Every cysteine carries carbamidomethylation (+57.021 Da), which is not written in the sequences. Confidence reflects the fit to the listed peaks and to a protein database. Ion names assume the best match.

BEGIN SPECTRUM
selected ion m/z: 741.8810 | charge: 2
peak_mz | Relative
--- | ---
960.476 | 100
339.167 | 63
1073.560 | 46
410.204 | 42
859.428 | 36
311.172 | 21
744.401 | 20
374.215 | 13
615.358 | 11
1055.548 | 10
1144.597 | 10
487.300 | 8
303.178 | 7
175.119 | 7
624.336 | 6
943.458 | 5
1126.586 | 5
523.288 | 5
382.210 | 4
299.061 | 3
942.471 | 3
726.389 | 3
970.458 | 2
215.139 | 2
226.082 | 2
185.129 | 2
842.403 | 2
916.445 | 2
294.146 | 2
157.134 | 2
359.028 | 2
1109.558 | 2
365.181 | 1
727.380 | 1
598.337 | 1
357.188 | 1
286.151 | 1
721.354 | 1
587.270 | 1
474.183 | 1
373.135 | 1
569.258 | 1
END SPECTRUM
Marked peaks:
175.119 y1
303.178 y2
374.215 y3
487.300 y4
615.358 y5
744.401 y6
859.428 y7
960.476 y8
1073.560 y9
1144.597 y10
226.082 b2
339.167 b3
410.204 b4
523.288 b5
624.336 b6
1109.558 b10
286.151 y2-NH3
357.188 y3-NH3
598.337 y5-NH3
726.389 y6-H2O
727.380 y6-NH3
842.403 y7-NH3
942.471 y8-H2O
943.458 y8-NH3
1055.548 y9-H2O
1126.586 y10-H2O
721.354 b7-H2O
311.172 a3
382.210 a4
157.134 int. LA-CO
185.129 int. LA
215.139 int. LT
373.135 int. DEQ
474.183 int. TDEQ
Candidate: (pyro)-QNLALTDEQLAQR, probability 99%
Mass error: +0.0 ppm
Bonds covered: 11 of 12
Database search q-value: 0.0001
Protein match: Small glutamine-rich tetratricopeptide repeat-containing protein alpha-like (LOC113499301, A0A7E5W4H2)
Observed mass: 1481.747 Da
Order not shown by the fragments: Q1-N2

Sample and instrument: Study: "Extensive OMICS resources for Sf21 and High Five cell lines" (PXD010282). The study covers Spodoptera frugiperda and Trichoplusia ni. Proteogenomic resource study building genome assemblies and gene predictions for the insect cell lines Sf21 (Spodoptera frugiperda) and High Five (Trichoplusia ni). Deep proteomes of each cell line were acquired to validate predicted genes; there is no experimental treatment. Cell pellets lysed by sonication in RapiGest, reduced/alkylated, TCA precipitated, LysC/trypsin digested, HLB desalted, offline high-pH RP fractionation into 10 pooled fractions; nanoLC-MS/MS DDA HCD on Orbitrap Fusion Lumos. Sample details: strain: High Five; material: cells; extract: tryptic peptides, high pH reversed-phase prefractionated; method: MaxQuant Andromeda peak list, HCD FTMS. Protease for the digest: trypsin. Processing: isotope clusters collapsed and converted to charge 1; other peaks left as measured.